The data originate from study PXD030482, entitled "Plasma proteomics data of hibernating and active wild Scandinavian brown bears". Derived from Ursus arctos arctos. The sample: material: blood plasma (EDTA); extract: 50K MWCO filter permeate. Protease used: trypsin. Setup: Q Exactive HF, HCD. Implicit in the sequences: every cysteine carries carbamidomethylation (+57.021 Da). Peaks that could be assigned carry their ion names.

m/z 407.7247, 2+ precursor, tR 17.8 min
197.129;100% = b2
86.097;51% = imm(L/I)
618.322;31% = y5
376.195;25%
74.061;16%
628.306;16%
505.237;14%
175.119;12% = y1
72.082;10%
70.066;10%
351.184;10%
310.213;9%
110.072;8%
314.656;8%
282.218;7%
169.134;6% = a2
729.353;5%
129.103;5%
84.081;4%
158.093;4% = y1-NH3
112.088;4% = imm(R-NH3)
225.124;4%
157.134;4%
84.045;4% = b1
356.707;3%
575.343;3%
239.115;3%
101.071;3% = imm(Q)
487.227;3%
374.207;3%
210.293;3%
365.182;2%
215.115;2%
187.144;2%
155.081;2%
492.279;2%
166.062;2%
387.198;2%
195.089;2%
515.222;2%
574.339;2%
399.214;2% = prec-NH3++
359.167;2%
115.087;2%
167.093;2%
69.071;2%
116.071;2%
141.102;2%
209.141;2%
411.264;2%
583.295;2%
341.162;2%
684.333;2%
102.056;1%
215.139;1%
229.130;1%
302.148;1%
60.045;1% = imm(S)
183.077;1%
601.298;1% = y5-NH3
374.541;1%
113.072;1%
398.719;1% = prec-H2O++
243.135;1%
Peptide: (+26.02)-GLQDSIR (moderate)
Precursor neutral mass: 813.435 Da